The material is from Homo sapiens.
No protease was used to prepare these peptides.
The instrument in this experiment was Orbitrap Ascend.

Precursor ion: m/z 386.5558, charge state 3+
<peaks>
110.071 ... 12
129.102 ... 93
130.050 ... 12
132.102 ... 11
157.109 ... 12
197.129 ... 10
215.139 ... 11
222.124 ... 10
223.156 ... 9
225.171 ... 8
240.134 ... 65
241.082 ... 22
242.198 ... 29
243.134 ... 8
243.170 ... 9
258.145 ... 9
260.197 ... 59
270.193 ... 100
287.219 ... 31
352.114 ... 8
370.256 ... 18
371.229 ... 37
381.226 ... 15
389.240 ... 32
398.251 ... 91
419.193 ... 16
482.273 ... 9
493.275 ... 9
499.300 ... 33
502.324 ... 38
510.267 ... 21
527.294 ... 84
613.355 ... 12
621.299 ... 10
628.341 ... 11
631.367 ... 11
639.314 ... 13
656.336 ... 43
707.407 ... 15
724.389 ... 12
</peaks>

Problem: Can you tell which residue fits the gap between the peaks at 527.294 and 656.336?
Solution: It works out to 129.042, which fits glutamate (E) (residue mass 129.043).

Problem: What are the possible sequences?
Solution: RLQEELEKL
Estimated probability: 99%

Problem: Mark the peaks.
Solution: 132.102: y1, 260.197: y2, 389.240: y3, 502.324: y4, 631.367: y5, 270.193: b2, 398.251: b3, 527.294: b4, 656.336: b5, 243.170: y2-NH3, 371.229: y3-H2O, 613.355: y5-H2O, 381.226: b3-NH3, 510.267: b4-NH3, 639.314: b5-NH3, 242.198: a2, 370.256: a3, 499.300: a4, 628.341: a5, 215.139: internal-EL-CO, 240.134: internal-EK-H2O, 243.134: internal-EL, 258.145: internal-EK

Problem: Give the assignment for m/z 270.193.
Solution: The peak at m/z 270.193 is b2: the first 2 residues (RL), charge 1+.

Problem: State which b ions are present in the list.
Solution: b2, b3, b4 and b5.

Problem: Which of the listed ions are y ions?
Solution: y1, y2, y3, y4 and y5.

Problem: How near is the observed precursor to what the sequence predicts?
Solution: Calculated m/z 386.5557 implies an error of +0.3 ppm.